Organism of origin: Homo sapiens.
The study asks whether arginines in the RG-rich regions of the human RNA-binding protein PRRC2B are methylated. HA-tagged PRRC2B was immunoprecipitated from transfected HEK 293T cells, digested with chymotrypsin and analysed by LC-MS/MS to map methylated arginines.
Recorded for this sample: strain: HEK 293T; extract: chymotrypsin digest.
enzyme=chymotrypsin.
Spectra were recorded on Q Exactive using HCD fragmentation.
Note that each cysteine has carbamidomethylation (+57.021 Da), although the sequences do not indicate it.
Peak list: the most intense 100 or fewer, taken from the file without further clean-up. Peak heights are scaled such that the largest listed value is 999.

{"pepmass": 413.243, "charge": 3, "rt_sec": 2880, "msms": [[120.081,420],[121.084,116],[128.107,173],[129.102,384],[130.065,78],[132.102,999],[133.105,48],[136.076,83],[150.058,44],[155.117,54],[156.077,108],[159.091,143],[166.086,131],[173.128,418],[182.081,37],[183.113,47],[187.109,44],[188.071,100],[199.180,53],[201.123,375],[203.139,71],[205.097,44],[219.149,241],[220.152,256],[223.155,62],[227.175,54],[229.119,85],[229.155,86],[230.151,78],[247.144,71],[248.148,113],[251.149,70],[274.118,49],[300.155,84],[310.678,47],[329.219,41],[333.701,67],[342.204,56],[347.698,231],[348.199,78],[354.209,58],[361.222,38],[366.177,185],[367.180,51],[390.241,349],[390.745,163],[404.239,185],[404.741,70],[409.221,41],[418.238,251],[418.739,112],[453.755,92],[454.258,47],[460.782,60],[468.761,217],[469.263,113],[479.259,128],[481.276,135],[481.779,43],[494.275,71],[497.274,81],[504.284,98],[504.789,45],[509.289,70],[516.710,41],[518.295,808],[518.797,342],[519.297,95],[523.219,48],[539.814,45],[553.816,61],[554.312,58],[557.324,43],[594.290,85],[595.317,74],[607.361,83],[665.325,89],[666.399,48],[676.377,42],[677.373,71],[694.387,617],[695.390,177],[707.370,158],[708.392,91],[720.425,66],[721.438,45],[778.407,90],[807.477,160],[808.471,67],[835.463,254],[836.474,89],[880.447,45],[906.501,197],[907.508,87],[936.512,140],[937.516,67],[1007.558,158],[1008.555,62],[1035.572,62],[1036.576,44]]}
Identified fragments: 132.102 is y1; 518.295 is b9^2; 694.387 is b6; 173.128 is a2; 201.123 is b2; 518.797 is b9^2 isotope; 347.698 is b6^2; 366.177 is internal-IDH; 404.239 is b7^2; 695.390 is b6 isotope; 807.477 is b7; 479.259 is internal-IDHI; 519.297 is b9^2 2nd isotope; 778.407 is y7-H2O; 300.155 is y3-H2O; 348.199 is b6^2 isotope; 494.275 is internal-KIDH; 203.139 is y2; 404.741 is b7^2 isotope; 509.289 is b9-H2O^2; 553.816 is b10^2; 460.782 is b8^2; 554.312 is b10^2 isotope; 342.204 is internal-ILD; 367.180 is internal-IDH isotope; 133.105 is y1 isotope; 183.113 is b2-H2O; 557.324 is b5; 676.377 is b6-H2O; 329.219 is b3
Top hit: VTKIDHILDAL 99%
Mods: none | Calculated mass: 1236.7078 Da | Share of listed intensity explained: 44% | Bond coverage: 8 of 10 | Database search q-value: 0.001 | Protein: Dolichyl-diphosphooligosaccharide--protein glycosyltransferase subunit 1 (RPN1, P04843) | Protein positions: 597-607 | Organism: Homo sapiens | Observed mass: 1236.707 Da | Residues the ladder does not order: V1-T2, I4-D5